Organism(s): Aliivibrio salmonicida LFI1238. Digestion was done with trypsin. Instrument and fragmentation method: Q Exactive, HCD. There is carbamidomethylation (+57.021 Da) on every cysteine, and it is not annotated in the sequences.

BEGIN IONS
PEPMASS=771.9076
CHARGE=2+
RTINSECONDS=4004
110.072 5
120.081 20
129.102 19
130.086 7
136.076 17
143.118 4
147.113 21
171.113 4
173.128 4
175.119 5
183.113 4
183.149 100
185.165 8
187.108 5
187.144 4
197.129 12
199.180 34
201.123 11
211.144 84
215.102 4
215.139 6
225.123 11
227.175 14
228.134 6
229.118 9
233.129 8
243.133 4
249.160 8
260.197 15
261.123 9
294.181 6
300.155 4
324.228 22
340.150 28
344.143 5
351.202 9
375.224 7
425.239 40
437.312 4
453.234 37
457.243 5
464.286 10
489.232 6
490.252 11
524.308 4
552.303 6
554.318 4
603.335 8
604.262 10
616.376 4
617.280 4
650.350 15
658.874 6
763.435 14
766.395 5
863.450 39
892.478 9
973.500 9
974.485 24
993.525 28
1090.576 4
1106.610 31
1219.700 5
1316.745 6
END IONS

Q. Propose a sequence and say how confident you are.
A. (pyro)-QIDLVQPYIDDLK [99%]

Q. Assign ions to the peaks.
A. y1+ 147.113; y2+ 260.197; y3+ 375.224; y4+ 490.252; y5+ 603.335; y6+ 766.395; y7+ 863.450; y9+ 1090.576; b2+ 225.123; b3+ 340.150; b4+ 453.234; b5+ 552.303; y1-H2O+ 129.102; y1-NH3+ 130.086; y8-H2O+ 973.500; y8-NH3+ 974.485; a2+ 197.129; a4+ 425.239; a5+ 524.308; internal IDD 344.143; internal PYID 489.232; internal PYIDD 604.262; immonium Y 136.076
Likely also present: LLPIITELGELGFK/2 at m/z 771.96, with b2+ 227.175; y2+ 294.181; b3+ 324.228; y3+ 351.202; b4+ 437.312; y4+ 464.286; y6+ 650.350; y7+ 763.435; y8+ 892.478; y9+ 993.525; y10+ 1106.610; y11+ 1219.700; y12+ 1316.745